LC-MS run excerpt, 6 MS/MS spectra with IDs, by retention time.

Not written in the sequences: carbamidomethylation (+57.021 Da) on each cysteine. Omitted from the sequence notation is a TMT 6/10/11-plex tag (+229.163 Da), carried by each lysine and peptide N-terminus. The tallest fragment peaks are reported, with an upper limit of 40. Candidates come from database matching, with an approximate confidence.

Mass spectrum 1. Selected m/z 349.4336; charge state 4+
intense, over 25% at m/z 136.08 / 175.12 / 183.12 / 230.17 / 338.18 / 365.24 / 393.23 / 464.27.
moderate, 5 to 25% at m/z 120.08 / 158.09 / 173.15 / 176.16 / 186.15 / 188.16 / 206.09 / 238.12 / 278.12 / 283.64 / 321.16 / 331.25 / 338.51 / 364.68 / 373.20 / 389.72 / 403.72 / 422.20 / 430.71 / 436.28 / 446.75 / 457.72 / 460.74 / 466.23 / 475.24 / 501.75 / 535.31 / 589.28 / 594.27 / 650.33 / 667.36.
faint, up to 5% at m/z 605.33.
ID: YAADRNHYR - 99%
Labelled peaks:
ion	m/z
y1	175.12
y2	338.18
y3	475.24
y3++	238.12
y4	589.28
y5++	373.20
y6++	430.71
y7++	466.23
y8++	501.75
b1	393.23
b2	464.27
b3	535.31
b4	650.33
b5++	403.72
b6++	460.74
y1-NH3	158.09
y2-NH3	321.16
y5-NH3++	364.68
y6-NH3++	422.20
y7-NH3++	457.72
a1	365.24
a2	436.28
imm(Y)	136.08
intact tag	230.17

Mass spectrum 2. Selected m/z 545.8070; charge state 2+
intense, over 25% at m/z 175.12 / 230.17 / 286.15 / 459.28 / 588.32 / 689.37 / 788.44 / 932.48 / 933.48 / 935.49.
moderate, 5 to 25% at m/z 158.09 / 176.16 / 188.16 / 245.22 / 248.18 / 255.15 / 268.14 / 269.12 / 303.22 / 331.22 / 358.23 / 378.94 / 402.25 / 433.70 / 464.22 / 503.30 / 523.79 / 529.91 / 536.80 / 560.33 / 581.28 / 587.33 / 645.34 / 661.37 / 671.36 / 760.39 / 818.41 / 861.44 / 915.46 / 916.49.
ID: TQETVQR - 99%
Labelled peaks:
ion	m/z
y1	175.12
y3	402.25
y4	503.30
y6	760.39
b1	331.22
b2	459.28
b3	588.32
b4	689.37
b5	788.44
b6	916.49
y1-NH3	158.09
y2-NH3	286.15
b4-H2O	671.36
a1	303.22
a3	560.33
a4	661.37
precursor-H2O++	536.80
intact tag	230.17

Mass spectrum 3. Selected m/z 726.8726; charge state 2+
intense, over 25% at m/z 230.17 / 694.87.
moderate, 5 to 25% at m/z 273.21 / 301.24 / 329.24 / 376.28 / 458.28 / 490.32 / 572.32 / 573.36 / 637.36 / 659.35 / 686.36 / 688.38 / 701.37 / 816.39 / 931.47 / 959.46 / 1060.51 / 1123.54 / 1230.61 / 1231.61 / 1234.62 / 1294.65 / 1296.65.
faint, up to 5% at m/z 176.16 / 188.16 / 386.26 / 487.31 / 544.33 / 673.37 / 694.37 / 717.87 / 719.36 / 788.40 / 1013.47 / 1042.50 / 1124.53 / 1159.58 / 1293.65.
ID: VENEDM(+15.99)NK - 99%
Labelled peaks:
ion	m/z
y1	376.28
y2	490.32
y3	637.36
b1	329.24
b2	458.28
b3	572.32
b4	701.37
b5	816.39
y3-CH4SO	573.36
y4-CH4SO	688.38
y6-CH4SO	931.47
y7-CH4SO	1060.51
b7-CH4SO	1013.47
a1	301.24
a3	544.33
a4	673.37
a5	788.40
precursor-CH4SO++	694.87
precursor-H2O++	717.87
intact tag	230.17

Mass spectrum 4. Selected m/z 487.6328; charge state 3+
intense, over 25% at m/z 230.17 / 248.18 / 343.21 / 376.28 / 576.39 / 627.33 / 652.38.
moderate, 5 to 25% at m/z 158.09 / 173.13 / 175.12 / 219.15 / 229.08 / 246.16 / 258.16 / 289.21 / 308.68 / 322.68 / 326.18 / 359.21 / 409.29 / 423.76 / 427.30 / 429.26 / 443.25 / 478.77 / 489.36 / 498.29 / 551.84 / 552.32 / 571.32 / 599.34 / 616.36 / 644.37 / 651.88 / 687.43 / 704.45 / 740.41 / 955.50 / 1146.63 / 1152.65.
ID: EREIQSLK - 99%
Labelled peaks:
ion	m/z
y1	376.28
y2	489.36
y3	576.39
y4	704.45
y7++	551.84
b1	359.21
b2++	258.16
b3++	322.68
b5++	443.25
y4-NH3	687.43
b2-NH3	498.29
b3-NH3	627.33
b4-NH3	740.41
b6-NH3	955.50
a3	616.36
intact tag	230.17

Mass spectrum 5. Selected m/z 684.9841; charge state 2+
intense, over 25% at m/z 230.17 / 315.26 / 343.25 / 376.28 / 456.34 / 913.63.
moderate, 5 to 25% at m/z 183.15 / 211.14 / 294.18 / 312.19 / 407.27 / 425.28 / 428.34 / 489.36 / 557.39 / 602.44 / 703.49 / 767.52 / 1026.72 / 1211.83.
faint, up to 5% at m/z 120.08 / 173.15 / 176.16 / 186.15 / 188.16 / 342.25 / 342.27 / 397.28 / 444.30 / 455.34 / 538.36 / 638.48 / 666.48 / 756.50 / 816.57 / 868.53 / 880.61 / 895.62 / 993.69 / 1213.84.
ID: LIPITIIK - 99%
Labelled peaks:
ion	m/z
y1	376.28
y2	489.36
y3	602.44
y4	703.49
y5	816.57
y6	913.63
y7	1026.72
b1	343.25
b2	456.34
b4	666.48
b5	767.52
b6	880.61
b7	993.69
y6-H2O	895.62
a1	315.26
a2	428.34
a4	638.48
internal-IP-CO	183.15
internal-IP	211.14
internal-PIT-H2O	294.18
internal-PIT	312.19
internal-IPIT	425.28
internal-PITII	538.36
intact tag	230.17

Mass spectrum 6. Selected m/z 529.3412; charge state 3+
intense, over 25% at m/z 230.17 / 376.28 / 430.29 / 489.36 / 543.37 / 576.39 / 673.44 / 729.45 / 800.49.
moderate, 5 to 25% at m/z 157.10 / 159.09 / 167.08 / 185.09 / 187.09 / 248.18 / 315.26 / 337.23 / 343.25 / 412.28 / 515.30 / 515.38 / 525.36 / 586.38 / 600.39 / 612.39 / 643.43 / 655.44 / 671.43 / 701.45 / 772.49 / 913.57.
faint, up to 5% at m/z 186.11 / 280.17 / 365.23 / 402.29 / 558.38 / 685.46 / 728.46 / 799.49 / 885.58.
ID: LSIWAIPSLK - 99%
Labelled peaks:
ion	m/z
y1	376.28
y2	489.36
y3	576.39
y4	673.44
y4++	337.23
b1	343.25
b2	430.29
b3	543.37
b4	729.45
b5	800.49
b6	913.57
y3-H2O	558.38
y4-H2O	655.44
b2-H2O	412.28
b3-H2O	525.36
a1	315.26
a2	402.29
a3	515.38
a4	701.45
a5	772.49
a6	885.58
internal-PS-CO	157.10
internal-PS-H2O	167.08
internal-PS	185.09
imm(W)	159.09
intact tag	230.17

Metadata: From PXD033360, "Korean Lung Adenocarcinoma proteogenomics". Species: Homo sapiens. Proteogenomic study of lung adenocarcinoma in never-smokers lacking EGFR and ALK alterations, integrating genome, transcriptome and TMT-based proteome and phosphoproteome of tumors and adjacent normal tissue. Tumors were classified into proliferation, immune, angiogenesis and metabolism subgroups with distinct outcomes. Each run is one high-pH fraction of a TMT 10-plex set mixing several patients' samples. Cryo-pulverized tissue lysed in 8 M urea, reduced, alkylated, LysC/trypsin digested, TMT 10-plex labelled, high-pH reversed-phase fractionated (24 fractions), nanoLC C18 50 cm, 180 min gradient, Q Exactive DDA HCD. Sample conditions: material: lung tissue; clinical group: never-smoker lung adenocarcinoma without EGFR or ALK alteration; extract: tryptic peptides, high-pH reversed-phase fraction, global proteome; fraction: 13. Digested with trypsin. For these measurements the instrument was Q Exactive and fragmentation was done by HCD.